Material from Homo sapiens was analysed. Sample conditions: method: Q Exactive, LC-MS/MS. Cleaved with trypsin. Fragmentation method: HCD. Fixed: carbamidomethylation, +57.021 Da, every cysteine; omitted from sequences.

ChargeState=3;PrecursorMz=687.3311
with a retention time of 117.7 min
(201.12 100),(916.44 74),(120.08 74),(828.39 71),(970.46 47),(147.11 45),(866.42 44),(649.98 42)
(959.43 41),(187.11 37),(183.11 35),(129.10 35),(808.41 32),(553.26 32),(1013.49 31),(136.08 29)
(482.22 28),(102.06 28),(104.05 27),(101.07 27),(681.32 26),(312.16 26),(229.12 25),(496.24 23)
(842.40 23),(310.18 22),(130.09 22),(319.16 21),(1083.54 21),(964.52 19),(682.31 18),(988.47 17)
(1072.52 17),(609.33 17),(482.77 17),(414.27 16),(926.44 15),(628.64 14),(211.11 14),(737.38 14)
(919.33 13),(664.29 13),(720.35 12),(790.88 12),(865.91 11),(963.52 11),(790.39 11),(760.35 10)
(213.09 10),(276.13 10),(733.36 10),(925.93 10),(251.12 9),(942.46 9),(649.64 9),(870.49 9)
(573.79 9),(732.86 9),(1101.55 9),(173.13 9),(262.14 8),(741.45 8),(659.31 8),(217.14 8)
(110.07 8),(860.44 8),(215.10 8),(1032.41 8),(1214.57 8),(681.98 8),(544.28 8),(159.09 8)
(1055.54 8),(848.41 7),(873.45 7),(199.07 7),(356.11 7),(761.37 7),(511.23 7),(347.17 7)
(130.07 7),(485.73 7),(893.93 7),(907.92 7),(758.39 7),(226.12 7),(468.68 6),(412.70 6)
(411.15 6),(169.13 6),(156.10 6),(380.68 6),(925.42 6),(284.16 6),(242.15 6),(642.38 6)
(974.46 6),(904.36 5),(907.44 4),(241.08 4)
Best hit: EVTDSRTAQIMFQAYGDK
Estimated probability: 0.99
Modifications: none
Chemical formula: C88H138N24O31S
Calculated mass: 2058.9681 Da
Precursor neutral mass: 2058.971 Da
Peak assignments:
ion	m/z
y1	147.11
y2	262.14
y3	319.16
y4	482.22
y5	553.26
y6	681.32
y7	828.39
y8	959.43
y9	1072.52
y14++	808.41
y15++	865.91
y16++	916.44
b2	229.12
b9	988.47
b10	1101.55
y1-H2O	129.10
y1-NH3	130.09
y6-NH3	664.29
y16-H2O++	907.44
y16-NH3++	907.92
b2-H2O	211.11
b3-H2O	312.16
b8-H2O	842.40
b9-H2O	970.46
b9-H2O++	485.73
b10-H2O	1083.54
a1	102.06
a2	201.12
internal-QI	242.15
internal-FQ	276.13
internal-FQA	347.17
imm Q	101.07
imm M	104.05
imm F	120.08
imm Y	136.08